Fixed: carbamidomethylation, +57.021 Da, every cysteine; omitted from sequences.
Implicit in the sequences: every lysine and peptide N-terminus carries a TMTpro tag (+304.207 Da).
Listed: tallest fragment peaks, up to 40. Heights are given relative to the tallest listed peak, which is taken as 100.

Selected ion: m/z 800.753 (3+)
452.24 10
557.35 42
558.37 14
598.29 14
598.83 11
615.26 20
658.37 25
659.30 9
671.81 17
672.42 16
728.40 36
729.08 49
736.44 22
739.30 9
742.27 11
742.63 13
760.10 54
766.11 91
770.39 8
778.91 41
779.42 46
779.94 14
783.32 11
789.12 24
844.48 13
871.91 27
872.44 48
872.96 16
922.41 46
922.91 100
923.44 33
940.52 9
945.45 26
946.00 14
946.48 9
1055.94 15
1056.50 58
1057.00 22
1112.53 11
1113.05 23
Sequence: GYATGSVTTAELTDATPAVLAS (confidence 0.90)
Modified residues: only the fixed ones
Chemical formula: C98[13C]7H171N23[15N]2O38
Calculated monoisotopic mass: 2399.2392 Da
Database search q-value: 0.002
Source protein: Alkaline phosphatase (KY5_4199c, A0A291QCJ4)
Protein positions: 148-169
Species: Streptomyces formicae
Peptide ends: one end was not made by the enzyme
Fragment assignments:
452.24 10 ?
557.35 42 y6
558.37 14 y6 iso1
598.29 14 ?
598.83 11 ?
615.26 20 ?
658.37 25 y7
659.30 9 y7 iso1
671.81 17 b11++
672.42 16 ?
728.40 36 b12++
729.08 49 ?
736.44 22 b5-H2O
739.30 9 ?
742.27 11 ?
742.63 13 ?
760.10 54 ?
766.11 91 ?
770.39 8 ?
778.91 41 b13++
779.42 46 ?
779.94 14 ?
783.32 11 ?
789.12 24 ?
844.48 13 y9
871.91 27 b15++
872.44 48 ?
872.96 16 ?
922.41 46 ?
922.91 100 b16++
923.44 33 ?
940.52 9 b7
945.45 26 y10
946.00 14 ?
946.48 9 ?
1055.94 15 ?
1056.50 58 b19++
1057.00 22 ?
1112.53 11 ?
1113.05 23 b20++

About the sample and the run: The sample analysed here came from Streptomyces formicae. The sample: material: whole-cell biomass; medium: SFM agar; time: 5 days growth. The enzyme used for digestion was trypsin. Fragmentation: CID; instrument: Orbitrap Eclipse. Expect fragment mass errors of up to 0.5 m/z.